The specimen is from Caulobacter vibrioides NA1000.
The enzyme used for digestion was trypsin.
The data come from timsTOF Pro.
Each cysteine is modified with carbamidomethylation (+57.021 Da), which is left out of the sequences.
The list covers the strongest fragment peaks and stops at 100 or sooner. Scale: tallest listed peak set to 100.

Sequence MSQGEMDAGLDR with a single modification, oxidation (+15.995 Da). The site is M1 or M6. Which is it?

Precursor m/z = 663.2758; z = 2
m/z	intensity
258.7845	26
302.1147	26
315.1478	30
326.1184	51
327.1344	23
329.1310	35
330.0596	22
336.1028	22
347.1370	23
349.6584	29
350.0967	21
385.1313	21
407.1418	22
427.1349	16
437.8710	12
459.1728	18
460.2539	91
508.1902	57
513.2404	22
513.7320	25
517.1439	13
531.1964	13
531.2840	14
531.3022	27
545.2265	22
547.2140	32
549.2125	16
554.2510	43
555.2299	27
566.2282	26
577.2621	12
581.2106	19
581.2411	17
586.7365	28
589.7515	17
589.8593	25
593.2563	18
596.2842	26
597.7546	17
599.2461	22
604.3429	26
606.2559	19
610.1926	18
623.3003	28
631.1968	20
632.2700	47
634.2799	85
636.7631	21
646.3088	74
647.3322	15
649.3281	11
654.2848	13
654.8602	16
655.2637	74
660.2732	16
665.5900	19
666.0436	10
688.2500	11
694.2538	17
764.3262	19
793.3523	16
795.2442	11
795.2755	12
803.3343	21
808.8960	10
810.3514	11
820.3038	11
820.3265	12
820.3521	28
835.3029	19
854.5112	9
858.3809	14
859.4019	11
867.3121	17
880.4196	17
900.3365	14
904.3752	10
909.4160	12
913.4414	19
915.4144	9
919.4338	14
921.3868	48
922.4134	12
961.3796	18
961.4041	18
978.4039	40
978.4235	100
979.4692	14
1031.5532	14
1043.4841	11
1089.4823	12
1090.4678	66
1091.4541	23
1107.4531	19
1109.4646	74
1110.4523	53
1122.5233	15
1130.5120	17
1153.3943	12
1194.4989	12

Compatible with b3 at 347.1370, y10 2+ at 554.2510 and y10 at 1107.4531: M6. Not compatible: M1. The modification sits at M6, so the peptide is MSQGEM(ox)DAGLDR.

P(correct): 0.99
Peak assignments: 315.1478 (y6-NH3 2+) | 329.1310 (b3-H2O) | 347.1370 (b3) | 460.2539 (y4) | 531.2840 (y5) | 545.2265 (y10-H2O 2+) | 554.2510 (y10 2+) | 597.7546 (y11 2+) | 646.3088 (y6) | 793.3523 (y7) | 795.2755 (b7) | 904.3752 (y8-H2O) | 915.4144 (y9-CH4SO) | 961.4041 (y9-H2O) | 1089.4823 (y10-H2O) | 1090.4678 (y10-NH3) | 1107.4531 (y10) | 1194.4989 (y11)
Probable co-eluting peptide: AMM(ox)GTGEGTGEDR (2+), giving 407.1418 (b4) | 508.1902 (b5) | 634.2799 (y6) | 694.2538 (b7) | 921.3868 (y9) | 978.4039 (y10)